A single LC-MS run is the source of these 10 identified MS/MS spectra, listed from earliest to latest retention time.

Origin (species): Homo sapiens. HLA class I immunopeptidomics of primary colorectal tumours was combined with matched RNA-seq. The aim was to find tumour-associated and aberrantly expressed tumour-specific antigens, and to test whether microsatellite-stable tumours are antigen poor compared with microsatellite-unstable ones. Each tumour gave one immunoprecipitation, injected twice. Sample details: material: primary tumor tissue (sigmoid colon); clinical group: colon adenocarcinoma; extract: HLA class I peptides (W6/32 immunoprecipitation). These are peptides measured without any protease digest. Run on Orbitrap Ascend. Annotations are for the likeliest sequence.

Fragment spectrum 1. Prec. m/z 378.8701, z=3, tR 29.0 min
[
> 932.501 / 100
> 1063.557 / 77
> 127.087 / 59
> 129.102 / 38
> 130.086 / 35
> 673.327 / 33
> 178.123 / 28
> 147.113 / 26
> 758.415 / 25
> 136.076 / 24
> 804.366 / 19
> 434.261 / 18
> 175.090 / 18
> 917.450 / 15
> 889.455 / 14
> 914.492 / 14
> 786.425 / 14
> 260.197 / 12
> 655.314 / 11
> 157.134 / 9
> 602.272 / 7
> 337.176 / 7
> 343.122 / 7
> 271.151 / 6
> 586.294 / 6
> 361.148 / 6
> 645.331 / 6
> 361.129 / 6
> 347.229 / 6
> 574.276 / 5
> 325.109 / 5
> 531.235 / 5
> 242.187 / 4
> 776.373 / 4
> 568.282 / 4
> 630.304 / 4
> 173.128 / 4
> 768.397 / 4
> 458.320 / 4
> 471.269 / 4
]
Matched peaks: 147.113 is y1 +K; 260.197 is y2 +L; 347.229 is y3 +S; 434.261 is y4 +S; 1063.557 is y9; 602.272 is b5; 129.102 is y1-H2O; 130.086 is y1-NH3; 242.187 is y2-H2O; 175.090 is a2; 574.276 is a5; 271.151 is int(NR); 531.235 is int(MNRE)
Proposed peptide: AMNREVSSLK (very high, 99%)
PTMs: none
From protein: Myosin-9 (MYH9, P35579)
Precursor neutral mass: 1133.588 Da
Residues the ladder does not order: M2-E5

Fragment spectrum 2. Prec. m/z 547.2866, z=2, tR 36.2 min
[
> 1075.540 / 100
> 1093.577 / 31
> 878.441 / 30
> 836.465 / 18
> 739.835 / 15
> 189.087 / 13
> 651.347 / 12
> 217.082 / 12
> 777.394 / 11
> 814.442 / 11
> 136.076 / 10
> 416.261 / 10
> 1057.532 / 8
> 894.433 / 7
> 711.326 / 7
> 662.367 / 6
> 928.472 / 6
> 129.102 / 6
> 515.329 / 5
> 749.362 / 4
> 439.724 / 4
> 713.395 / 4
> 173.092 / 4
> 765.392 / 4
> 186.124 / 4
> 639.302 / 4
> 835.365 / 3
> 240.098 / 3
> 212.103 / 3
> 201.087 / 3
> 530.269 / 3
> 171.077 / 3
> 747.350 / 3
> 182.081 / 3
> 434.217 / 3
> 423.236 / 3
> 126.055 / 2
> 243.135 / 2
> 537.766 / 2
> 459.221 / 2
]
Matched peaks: 423.236 is y3 +RTF; 651.347 is y5 +LD; 836.465 is y7 +GK; 928.472 is b8; 240.098 is b2-H2O
Proposed peptide: QEGKLDRTF (high, 90%)
PTMs: none
From protein: NADH dehydrogenase [ubiquinone] 1 beta subcomplex subunit 4 (NDUFB4, O95168)
Precursor neutral mass: 1092.559 Da
Residues the ladder does not order: Q1-E2, G3-K4, L5-D6, R7-T8
Probably mixed in: SETDM(ox)VRQI (2+), giving 217.082 is b2; 416.261 is y3; 515.329 is y4; 662.367 is y5; 777.394 is y6; 835.365 is b7; 878.441 is y7

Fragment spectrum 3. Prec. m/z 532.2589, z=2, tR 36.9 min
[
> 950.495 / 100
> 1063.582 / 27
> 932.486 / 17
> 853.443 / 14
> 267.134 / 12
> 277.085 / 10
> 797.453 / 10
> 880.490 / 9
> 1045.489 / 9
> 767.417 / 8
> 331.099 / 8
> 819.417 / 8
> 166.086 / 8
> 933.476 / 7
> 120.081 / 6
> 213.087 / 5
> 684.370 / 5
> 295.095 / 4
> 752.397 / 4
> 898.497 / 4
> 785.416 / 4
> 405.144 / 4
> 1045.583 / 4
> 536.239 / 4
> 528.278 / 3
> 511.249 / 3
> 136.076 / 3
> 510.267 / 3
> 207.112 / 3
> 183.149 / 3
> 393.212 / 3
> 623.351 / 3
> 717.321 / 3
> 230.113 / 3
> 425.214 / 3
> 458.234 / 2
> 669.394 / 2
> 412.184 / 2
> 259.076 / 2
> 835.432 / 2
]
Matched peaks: 295.095 is y2 +EM(ox); 536.239 is y4 +LQ; 528.278 is b5; 277.085 is y2-H2O; 405.144 is y3-H2O; 412.184 is b4-NH3; 510.267 is b5-H2O; 511.249 is b5-NH3; 623.351 is b6-H2O; 752.397 is b7-NH3
Proposed peptide: QATQVLQEM(ox) (high, 85%)
PTMs: oxidation on M9
From protein: Pleckstrin homology domain-containing family O member 2 (PLEKHO2, Q8TD55)
Precursor neutral mass: 1062.503 Da
Residues the ladder does not order: Q1-V5, L6-Q7, E8-M9

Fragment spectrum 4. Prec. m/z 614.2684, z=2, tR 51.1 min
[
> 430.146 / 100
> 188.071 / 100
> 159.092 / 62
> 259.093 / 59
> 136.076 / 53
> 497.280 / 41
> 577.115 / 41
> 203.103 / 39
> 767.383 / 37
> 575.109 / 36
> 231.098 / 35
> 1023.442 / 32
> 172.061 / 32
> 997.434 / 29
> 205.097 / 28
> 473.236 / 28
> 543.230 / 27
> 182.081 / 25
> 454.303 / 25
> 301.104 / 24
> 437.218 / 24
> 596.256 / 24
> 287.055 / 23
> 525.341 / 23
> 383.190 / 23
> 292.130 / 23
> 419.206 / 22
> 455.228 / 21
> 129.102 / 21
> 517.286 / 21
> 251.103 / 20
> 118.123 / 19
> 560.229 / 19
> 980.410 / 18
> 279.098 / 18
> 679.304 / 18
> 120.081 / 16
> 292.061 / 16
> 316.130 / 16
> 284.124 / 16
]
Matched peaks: 205.097 is y1 +W; 997.434 is y8; 231.098 is b2 +TE; 473.236 is b4 +NK; 1023.442 is b9; 980.410 is y8-NH3; 455.228 is b4-H2O; 203.103 is a2; 136.076 is imm(Y); 159.092 is imm(W)
Proposed peptide: TENKDGTYNW (high, 90%)
PTMs: none
Precursor neutral mass: 1226.522 Da
Residues the ladder does not order: T1-E2, N3-K4, D5-N9

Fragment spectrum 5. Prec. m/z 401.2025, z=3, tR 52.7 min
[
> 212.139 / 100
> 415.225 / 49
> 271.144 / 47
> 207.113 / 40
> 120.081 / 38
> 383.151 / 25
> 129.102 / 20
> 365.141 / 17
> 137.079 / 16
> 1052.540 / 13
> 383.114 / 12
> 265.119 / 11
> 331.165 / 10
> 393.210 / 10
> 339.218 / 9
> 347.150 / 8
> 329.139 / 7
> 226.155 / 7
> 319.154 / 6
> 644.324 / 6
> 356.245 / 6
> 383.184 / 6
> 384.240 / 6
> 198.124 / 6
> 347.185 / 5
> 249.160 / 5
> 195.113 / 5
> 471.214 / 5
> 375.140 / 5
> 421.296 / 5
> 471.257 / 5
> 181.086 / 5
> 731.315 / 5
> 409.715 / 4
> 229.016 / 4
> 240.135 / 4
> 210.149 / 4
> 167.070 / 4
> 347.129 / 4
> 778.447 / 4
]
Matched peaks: 778.447 is y6; 471.257 is y7++ +Y; 1052.540 is y8-H2O; 120.081 is imm(F)
Proposed peptide: MEYLEKKNF (high, 90%)
PTMs: none
Precursor neutral mass: 1200.586 Da
Residues the ladder does not order: M1-E2, L4-F9

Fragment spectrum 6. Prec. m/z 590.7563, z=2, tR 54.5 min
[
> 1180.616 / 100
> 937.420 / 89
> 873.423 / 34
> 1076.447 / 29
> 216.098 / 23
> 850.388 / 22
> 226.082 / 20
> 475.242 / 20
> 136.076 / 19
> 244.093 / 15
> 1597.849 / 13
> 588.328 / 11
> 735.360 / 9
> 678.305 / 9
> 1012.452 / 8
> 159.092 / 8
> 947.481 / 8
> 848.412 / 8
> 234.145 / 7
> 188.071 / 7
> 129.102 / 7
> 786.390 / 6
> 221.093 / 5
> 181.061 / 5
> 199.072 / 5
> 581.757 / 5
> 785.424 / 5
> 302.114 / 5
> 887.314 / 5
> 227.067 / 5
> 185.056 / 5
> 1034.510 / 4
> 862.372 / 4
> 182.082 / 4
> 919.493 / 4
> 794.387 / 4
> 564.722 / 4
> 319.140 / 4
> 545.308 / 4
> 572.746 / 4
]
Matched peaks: 319.140 is y2 +NW; 475.242 is y3 +R; 588.328 is y4 +I; 735.360 is y5 +M(ox); 850.388 is y6 +D; 937.420 is y7 +S; 244.093 is b2 +NE; 862.372 is b7; 302.114 is y2-NH3; 786.390 is y6-CH4SO; 873.423 is y7-CH4SO; 226.082 is b2-H2O; 227.067 is b2-NH3; 216.098 is a2; 581.757 is precursor-H2O++; 159.092 is imm(W)
Proposed peptide: NESDM(ox)IRNW (very high, 99%)
PTMs: oxidation on M5
From protein: Syntaxin-binding protein 3 (STXBP3, O00186)
Precursor neutral mass: 1179.498 Da
Residues the ladder does not order: N1-E2, N8-W9

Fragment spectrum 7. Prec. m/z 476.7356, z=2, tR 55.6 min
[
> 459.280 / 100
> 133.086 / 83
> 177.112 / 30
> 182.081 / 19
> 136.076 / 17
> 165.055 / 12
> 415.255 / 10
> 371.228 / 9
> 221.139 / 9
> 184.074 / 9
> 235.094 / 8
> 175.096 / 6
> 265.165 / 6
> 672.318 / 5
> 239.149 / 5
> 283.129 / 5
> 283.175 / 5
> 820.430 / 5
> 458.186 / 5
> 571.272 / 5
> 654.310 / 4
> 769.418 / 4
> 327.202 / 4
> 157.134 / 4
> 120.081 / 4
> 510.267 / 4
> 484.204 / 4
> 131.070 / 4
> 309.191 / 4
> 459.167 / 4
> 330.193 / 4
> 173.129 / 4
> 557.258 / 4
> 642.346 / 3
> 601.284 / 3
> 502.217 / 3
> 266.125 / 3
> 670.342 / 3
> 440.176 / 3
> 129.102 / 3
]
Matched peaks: 182.081 is y1 +Y; 502.217 is b5; 601.284 is b6 +V; 672.318 is b7 +A; 484.204 is b5-H2O; 654.310 is b7-H2O; 136.076 is imm(Y)
Proposed peptide: TAEEAVAVY (high, 90%)
PTMs: none
From protein: Pre-mRNA-processing-splicing factor 8 (PRPF8, Q6P2Q9)
Precursor neutral mass: 951.457 Da
Residues the ladder does not order: T1-A5

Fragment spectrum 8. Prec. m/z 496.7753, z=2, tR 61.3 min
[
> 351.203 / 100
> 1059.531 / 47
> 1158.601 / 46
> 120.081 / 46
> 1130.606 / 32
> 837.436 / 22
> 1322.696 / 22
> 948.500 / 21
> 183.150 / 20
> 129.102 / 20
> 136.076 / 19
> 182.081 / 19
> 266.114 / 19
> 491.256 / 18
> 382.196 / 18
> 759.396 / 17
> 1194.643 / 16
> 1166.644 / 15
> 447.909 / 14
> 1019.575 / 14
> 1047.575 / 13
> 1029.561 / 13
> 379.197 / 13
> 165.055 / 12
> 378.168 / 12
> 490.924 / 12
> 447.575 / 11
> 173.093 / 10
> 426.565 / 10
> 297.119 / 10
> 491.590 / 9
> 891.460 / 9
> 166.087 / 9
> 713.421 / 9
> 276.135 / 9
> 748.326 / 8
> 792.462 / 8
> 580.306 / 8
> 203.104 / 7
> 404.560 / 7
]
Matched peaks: 182.081 is y1 +Y; 792.462 is y7; 297.119 is b3-H2O; 173.093 is a2; 136.076 is imm(Y)
Proposed peptide: EANAIALKY (high, 90%)
PTMs: none
From protein: SCL-interrupting locus protein (STIL, Q15468)
Precursor neutral mass: 991.536 Da
Residues the ladder does not order: E1-A2, N3-K8

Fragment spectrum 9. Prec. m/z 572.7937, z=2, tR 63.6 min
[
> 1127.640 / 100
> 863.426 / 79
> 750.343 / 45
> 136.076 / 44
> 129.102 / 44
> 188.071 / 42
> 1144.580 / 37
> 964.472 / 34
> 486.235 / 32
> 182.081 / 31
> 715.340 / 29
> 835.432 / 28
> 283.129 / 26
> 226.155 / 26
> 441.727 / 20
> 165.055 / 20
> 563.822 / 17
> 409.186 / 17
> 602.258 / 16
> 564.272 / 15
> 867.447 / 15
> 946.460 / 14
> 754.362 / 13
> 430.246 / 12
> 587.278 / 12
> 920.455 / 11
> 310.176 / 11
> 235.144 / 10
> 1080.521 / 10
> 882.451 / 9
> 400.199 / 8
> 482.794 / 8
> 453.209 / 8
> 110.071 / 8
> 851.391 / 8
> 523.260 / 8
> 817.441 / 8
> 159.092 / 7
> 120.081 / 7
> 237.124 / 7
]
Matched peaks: 430.246 is y3 +PKW; 882.451 is y7; 441.727 is y7++; 523.260 is y8++ +Y; 400.199 is b3 +VYH; 602.258 is b5 +SD; 715.340 is b6 +I; 235.144 is a2; 1144.580 is precursor; 453.209 is int(HSDI); 110.071 is imm(H); 136.076 is imm(Y); 159.092 is imm(W)
Proposed peptide: VYHSDIPKW (very high, 99%)
PTMs: none
From protein: Beta-galactoside alpha-2,6-sialyltransferase 1 (ST6GAL1, P15907)
Precursor neutral mass: 1143.573 Da
Residues the ladder does not order: S4-D5, P7-W9
Probably mixed in: SERDVYLTY (2+), giving 182.081 is y1; 283.129 is y2; 587.278 is b5; 750.343 is b6; 863.426 is b7; 964.472 is b8

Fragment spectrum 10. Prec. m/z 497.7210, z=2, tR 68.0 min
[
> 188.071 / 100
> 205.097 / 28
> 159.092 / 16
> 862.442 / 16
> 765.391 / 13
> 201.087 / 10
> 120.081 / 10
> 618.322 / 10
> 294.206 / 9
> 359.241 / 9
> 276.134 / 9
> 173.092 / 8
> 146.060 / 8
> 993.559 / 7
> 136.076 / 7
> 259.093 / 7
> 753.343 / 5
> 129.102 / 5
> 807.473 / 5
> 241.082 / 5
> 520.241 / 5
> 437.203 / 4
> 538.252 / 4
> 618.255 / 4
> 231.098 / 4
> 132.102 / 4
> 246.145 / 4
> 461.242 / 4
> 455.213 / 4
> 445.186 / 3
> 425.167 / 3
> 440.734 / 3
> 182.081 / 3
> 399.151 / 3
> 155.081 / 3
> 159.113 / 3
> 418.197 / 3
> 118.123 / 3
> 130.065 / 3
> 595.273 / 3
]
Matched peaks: 132.102 is y1 +L; 246.145 is y2 +N; 201.087 is b2 +AE; 618.255 is b6; 173.092 is a2
Proposed peptide: AEMQSAMNL (high, 90%)
PTMs: none
From protein: Nuclear receptor subfamily 1 group D member 1 (NR1D1, P20393)
Precursor neutral mass: 993.427 Da
Residues the ladder does not order: A1-E2, M3-A6